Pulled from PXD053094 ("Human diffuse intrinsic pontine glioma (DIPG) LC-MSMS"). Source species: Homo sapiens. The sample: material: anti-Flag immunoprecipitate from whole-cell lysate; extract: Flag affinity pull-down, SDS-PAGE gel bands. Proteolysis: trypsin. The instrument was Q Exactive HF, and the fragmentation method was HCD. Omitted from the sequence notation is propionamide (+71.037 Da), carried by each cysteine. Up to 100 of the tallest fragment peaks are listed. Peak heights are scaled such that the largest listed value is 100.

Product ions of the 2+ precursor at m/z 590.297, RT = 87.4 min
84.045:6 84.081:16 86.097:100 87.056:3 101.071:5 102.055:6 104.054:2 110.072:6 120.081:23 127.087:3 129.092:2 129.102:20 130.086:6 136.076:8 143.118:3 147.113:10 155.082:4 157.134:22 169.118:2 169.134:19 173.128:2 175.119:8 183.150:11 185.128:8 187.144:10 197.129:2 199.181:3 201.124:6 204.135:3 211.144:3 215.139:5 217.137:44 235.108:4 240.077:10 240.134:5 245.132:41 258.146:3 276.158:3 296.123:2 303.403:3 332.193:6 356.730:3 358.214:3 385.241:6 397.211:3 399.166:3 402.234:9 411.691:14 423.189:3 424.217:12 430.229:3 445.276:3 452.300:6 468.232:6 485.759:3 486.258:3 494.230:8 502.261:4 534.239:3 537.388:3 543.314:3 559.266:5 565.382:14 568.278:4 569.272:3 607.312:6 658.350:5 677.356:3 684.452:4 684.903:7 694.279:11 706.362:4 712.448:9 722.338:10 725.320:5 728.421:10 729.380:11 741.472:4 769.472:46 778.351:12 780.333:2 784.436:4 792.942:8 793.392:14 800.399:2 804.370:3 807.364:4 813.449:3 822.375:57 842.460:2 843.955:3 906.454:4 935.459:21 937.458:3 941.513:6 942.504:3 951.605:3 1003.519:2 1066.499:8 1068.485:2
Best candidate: IMLPWDPTGK + a sodium ion in place of a proton (+21.982 Da) (site open)
Reliability: 90%
Organism: Homo sapiens | Measured neutral mass: 1178.579 Da
Matched peaks:
84.081  Imm-K-NH3
86.097  Imm-L/I
104.054  Imm-M
129.102  y1-H2O
130.086  y1-NH3
147.113  y1
204.135  y2
217.137  a2
245.132  b2
358.214  b3
402.234  y4
411.691  y7²⁺
468.232  y8²⁺
725.320  y6
778.351  b6
804.370  y7-H2O
822.375  y7
935.459  y8
1066.499  y9